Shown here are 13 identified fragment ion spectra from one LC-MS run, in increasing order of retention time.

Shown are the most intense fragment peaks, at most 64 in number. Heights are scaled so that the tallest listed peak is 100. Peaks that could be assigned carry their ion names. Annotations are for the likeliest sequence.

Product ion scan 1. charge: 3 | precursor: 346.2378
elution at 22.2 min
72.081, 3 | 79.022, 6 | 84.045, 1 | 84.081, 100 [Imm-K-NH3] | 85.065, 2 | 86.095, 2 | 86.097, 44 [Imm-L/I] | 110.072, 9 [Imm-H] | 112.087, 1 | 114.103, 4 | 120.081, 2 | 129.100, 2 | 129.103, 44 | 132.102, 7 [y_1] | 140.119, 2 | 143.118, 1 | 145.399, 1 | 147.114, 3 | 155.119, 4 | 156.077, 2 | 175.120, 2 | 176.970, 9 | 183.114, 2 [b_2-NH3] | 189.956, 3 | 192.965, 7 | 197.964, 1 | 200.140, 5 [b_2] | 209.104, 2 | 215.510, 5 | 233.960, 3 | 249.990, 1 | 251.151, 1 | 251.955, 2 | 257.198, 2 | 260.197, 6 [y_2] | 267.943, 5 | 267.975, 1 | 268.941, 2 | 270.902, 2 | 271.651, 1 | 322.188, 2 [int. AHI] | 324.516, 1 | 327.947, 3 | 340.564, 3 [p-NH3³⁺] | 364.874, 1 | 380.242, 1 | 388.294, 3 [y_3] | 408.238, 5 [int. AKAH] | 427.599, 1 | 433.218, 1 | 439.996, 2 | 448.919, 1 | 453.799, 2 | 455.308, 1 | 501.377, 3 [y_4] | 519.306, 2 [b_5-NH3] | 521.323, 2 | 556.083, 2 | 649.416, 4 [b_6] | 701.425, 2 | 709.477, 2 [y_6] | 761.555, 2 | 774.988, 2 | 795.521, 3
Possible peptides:
#1 KAKAHIKKL 0.99

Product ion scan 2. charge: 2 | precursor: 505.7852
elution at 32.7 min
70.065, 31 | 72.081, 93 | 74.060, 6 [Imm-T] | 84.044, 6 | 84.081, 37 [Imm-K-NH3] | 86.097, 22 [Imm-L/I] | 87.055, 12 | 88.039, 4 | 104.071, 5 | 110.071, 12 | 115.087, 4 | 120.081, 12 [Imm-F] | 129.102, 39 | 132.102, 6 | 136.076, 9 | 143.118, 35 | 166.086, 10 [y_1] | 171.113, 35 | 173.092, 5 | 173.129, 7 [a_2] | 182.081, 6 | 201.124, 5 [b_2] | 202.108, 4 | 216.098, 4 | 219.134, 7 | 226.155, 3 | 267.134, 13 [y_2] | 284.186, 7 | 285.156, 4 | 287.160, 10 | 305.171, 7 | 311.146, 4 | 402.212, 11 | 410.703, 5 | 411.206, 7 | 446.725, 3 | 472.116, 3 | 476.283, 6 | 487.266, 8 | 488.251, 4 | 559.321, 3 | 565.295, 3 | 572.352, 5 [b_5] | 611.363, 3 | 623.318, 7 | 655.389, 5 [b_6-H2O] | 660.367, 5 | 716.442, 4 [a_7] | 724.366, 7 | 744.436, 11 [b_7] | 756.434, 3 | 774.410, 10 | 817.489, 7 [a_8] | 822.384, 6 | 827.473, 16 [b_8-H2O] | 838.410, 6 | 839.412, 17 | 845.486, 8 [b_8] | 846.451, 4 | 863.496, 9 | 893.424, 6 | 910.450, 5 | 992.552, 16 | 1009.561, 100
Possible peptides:
#1 SLRSKTATF 0.85
#2 anything else 0.15
Probably mixed in: VANTM[Oxidation]RTSL (2+, m/z 504.76): y_1 132.102, b_2 171.113, y_2 219.134, b_3 285.156, y_4 476.283, y_5 623.318, y_6 724.366, y_7 838.410

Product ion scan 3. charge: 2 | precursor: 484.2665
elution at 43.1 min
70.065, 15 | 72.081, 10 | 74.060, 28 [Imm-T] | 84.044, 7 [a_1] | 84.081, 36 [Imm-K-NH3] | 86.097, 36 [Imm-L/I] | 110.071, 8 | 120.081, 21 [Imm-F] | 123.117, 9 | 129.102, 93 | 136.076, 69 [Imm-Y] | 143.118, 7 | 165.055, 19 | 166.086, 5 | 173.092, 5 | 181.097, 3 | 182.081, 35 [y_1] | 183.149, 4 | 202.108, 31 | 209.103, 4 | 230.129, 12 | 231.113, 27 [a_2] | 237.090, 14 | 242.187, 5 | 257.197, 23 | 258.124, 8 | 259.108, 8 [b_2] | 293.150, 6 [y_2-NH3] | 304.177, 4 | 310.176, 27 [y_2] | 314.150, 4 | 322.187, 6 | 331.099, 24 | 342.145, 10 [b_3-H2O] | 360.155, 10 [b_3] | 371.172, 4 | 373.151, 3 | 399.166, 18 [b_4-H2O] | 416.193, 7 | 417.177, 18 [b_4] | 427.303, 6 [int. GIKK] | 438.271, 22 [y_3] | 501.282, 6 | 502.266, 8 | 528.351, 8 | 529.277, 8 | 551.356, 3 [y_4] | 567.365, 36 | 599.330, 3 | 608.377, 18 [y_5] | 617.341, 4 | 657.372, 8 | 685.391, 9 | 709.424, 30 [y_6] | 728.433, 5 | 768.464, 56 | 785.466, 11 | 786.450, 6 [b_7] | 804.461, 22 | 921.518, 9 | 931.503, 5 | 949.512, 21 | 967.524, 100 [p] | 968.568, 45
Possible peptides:
#1 [Gln->pyro-Glu]-QFTGIKKY 0.99

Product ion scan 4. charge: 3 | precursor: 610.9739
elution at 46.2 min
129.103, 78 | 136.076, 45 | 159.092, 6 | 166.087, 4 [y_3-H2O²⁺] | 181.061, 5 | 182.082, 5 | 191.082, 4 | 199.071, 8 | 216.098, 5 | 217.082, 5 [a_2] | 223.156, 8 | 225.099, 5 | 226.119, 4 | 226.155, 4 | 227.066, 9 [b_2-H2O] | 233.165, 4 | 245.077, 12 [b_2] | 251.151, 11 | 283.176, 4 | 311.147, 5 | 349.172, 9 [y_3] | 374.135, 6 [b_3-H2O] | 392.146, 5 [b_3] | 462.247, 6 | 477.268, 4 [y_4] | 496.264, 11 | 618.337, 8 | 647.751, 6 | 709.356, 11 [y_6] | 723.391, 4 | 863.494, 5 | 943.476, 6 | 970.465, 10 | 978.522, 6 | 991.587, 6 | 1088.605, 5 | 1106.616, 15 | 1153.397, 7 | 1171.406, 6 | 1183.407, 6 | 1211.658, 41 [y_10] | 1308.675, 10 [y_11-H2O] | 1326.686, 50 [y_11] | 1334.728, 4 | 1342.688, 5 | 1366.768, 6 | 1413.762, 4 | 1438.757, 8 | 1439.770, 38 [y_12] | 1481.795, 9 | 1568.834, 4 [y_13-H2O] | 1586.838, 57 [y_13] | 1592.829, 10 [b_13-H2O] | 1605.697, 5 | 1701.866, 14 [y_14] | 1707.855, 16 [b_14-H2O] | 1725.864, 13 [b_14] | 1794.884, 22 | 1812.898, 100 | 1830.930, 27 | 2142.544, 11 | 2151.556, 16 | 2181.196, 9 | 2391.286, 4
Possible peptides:
#1 EDFLDARFKTMKKDS 0.99

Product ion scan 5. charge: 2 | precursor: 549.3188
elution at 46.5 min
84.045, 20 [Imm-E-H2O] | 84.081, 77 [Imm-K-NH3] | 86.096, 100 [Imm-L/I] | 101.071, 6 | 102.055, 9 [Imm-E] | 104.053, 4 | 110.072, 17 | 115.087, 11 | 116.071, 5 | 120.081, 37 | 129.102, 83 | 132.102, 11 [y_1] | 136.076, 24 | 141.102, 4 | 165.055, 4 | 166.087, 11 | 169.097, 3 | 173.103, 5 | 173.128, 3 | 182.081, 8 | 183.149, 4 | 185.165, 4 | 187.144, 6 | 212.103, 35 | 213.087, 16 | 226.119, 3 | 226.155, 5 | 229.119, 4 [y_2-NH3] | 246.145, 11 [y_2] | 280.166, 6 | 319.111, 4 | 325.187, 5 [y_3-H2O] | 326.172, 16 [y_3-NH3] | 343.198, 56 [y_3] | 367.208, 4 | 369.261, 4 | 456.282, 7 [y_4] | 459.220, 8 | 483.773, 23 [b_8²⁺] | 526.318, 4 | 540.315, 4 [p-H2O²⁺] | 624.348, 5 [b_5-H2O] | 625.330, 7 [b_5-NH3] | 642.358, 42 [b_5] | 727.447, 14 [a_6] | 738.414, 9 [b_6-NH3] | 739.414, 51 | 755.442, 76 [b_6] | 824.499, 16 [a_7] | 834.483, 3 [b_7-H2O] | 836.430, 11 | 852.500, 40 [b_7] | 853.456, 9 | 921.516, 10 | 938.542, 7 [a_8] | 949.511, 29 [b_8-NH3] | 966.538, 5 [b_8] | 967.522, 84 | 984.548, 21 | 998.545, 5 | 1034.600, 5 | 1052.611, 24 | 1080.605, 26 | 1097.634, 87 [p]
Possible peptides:
#1 KIREDLPNL 0.99

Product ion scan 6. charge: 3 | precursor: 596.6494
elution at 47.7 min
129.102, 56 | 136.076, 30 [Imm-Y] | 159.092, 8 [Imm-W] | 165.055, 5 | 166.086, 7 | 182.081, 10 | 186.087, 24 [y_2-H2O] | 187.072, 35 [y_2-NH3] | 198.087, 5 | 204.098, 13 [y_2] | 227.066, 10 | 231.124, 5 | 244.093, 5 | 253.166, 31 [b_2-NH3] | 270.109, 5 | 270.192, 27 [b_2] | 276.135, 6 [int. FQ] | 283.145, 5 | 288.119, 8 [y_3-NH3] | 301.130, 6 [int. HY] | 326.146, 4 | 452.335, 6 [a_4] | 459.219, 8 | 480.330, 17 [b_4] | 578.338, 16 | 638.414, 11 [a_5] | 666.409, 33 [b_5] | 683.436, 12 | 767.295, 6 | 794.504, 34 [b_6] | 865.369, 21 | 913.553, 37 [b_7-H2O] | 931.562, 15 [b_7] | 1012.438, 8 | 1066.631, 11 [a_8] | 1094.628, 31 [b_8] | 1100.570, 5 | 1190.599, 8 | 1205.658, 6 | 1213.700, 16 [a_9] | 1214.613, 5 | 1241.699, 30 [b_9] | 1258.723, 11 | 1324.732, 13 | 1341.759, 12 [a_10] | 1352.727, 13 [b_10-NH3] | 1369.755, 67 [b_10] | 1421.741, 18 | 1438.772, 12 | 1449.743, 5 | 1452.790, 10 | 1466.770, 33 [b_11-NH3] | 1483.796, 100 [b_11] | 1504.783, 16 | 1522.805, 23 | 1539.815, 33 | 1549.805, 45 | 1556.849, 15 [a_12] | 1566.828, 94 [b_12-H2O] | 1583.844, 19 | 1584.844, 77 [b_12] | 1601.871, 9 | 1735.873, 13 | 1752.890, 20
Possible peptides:
#1 IRPLWKHYFQNTQG 0.99

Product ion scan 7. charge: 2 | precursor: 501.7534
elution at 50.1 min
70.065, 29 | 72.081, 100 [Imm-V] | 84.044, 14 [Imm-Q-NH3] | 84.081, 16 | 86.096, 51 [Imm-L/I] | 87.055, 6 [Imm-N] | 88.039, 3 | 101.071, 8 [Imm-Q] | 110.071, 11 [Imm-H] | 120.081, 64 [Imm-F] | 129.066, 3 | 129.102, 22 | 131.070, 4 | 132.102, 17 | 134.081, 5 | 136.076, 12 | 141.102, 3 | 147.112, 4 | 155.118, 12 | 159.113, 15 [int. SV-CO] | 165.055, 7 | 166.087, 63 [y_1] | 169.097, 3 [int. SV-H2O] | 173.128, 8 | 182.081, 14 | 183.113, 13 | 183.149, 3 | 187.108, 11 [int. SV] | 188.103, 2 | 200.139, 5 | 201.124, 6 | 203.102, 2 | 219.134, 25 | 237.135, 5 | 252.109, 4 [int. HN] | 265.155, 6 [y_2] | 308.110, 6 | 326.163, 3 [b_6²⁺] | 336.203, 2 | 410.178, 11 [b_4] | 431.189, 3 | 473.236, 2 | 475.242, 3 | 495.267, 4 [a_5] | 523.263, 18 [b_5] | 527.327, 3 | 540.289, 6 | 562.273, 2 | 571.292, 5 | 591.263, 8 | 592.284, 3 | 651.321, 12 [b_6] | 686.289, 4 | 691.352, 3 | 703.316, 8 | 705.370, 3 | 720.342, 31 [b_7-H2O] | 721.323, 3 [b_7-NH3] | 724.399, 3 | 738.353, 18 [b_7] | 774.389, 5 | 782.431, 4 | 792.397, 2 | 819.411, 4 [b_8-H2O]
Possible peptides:
#1 SAHNLQSVF 0.99

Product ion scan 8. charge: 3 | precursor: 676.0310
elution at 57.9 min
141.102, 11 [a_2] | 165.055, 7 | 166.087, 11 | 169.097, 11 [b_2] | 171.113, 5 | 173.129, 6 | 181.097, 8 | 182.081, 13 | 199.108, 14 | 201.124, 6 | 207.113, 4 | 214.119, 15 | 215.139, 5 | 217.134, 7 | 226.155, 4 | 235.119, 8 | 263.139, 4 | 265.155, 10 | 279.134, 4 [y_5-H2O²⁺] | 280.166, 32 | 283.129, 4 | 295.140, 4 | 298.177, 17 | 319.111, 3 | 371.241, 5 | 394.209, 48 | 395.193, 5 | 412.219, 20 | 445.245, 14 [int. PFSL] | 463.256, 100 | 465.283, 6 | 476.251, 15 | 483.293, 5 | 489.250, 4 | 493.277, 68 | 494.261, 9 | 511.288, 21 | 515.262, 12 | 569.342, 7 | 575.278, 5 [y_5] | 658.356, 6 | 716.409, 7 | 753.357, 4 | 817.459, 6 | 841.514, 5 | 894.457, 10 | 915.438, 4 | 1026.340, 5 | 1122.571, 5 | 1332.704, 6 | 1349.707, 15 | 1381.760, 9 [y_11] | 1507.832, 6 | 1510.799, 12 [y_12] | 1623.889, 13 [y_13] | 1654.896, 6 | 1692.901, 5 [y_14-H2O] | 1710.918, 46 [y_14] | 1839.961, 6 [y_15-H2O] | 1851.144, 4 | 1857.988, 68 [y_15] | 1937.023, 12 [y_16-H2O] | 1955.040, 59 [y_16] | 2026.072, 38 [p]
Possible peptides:
#1 APFSLEYRVFLKNEKGQ 0.90

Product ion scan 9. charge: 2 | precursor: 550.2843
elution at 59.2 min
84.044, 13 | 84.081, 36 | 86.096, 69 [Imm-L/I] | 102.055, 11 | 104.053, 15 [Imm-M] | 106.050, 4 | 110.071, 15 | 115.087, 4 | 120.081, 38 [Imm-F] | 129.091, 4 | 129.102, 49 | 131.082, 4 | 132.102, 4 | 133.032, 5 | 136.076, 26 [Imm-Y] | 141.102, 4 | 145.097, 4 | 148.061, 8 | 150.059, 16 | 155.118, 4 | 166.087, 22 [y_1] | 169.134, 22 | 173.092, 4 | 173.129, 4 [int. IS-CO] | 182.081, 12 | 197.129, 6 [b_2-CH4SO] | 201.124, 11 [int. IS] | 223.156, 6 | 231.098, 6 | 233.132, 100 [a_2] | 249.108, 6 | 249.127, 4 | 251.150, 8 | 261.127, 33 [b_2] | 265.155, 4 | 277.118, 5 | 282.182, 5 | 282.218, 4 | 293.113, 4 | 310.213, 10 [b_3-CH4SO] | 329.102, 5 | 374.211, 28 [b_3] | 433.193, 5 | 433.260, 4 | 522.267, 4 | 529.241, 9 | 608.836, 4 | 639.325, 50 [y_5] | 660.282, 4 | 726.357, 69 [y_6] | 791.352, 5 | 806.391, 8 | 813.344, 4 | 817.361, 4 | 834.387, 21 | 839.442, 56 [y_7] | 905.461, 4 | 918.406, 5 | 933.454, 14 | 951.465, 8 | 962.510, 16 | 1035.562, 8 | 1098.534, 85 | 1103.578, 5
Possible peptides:
#1 M[Oxidation]IISPGRYF 0.95

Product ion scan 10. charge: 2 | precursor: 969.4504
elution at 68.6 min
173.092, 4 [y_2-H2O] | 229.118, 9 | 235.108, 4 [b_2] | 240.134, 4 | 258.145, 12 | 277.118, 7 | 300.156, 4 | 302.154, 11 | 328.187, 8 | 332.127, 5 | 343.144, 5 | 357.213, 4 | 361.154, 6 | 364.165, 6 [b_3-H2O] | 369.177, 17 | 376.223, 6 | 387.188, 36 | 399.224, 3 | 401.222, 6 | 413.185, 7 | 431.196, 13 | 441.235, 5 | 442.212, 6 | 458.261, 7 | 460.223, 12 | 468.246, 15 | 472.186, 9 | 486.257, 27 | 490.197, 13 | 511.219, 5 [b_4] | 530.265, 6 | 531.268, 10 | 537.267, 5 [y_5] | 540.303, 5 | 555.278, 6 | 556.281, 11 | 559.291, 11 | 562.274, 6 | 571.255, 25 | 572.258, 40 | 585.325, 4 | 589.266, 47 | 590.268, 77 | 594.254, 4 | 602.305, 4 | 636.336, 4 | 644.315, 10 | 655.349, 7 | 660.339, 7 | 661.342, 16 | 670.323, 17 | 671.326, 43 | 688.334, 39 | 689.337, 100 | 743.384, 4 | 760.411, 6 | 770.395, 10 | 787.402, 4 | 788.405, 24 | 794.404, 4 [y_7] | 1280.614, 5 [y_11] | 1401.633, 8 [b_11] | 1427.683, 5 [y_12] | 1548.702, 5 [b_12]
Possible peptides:
#1 FSFEFTEQQKEFQATA 0.90

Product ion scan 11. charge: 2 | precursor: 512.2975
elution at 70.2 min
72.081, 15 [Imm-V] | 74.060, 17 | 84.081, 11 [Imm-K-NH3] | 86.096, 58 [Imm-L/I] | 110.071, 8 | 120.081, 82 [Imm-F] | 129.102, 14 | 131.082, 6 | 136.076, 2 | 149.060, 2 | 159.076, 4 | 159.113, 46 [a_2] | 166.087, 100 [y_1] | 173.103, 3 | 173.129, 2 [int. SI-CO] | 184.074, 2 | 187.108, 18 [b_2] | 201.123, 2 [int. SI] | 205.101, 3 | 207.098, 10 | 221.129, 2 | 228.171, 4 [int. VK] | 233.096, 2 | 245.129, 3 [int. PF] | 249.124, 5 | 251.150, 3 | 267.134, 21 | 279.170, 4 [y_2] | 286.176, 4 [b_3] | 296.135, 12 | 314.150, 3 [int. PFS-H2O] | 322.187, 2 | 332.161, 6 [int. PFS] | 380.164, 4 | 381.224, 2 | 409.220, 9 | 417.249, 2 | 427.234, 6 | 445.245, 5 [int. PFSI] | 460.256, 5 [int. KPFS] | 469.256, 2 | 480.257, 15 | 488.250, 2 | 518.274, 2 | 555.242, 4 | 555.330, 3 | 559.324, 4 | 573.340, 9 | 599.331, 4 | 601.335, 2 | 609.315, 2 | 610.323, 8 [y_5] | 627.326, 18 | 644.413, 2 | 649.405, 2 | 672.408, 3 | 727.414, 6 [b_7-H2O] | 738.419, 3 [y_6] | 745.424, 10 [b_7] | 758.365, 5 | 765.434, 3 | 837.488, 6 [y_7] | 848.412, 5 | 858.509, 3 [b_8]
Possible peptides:
#1 SVVKPFSIF 0.99

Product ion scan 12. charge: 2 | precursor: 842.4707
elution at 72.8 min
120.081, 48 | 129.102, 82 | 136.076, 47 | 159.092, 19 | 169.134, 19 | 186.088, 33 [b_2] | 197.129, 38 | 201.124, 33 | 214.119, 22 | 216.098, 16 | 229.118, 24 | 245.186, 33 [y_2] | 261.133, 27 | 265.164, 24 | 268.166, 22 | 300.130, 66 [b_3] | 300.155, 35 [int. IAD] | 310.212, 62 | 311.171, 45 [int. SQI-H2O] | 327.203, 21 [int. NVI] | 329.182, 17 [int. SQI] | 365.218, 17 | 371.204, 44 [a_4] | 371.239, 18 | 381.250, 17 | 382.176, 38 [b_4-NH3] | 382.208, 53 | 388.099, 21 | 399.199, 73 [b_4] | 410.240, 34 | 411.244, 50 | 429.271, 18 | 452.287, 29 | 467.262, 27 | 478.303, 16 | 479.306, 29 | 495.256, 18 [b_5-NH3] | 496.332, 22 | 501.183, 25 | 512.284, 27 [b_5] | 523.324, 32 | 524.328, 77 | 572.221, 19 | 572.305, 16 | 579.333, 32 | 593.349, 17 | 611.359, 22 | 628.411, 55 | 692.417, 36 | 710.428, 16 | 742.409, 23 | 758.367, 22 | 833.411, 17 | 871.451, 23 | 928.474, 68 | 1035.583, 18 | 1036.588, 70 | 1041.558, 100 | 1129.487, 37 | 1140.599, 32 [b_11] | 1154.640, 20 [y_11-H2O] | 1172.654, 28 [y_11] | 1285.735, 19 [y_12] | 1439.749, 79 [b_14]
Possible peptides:
#1 GQNVIGLKDSQIADIL 0.90

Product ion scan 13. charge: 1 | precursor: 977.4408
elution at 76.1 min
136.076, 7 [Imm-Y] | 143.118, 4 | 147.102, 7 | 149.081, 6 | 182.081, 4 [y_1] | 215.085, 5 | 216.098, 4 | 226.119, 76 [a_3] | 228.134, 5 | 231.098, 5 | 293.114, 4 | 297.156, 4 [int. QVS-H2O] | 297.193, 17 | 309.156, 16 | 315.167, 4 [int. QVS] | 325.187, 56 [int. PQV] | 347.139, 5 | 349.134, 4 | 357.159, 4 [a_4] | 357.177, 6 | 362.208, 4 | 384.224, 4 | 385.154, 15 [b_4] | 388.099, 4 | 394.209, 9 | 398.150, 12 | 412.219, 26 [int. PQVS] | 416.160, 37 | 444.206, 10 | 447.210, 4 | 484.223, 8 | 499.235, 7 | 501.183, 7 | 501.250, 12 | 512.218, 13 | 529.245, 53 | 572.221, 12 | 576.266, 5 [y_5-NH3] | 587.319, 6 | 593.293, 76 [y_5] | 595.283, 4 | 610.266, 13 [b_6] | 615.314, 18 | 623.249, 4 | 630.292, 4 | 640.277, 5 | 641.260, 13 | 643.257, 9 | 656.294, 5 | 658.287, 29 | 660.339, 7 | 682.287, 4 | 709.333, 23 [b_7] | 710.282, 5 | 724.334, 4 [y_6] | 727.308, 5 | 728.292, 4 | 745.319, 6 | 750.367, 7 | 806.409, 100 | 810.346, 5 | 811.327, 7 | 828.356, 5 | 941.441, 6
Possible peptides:
#1 [Gln->pyro-Glu]-QAAMPQVSY 0.99

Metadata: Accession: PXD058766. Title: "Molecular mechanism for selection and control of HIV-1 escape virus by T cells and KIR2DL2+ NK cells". Species listed for the study: Homo sapiens and Human immunodeficiency virus 1. Experimental condition: strain: CD4.221-C*12:02; material: B lymphoblastoid cells; treatment: HIV-1 NL4-3 PolV472A infection; genotype: virus Pol V472A mutant; time: 3 days post infection; extract: HLA class I peptides (W6/32 immunoprecipitation); fraction: even fraction pool. Sample preparation did not include digestion with a protease. Analysis was carried out on Q Exactive HF.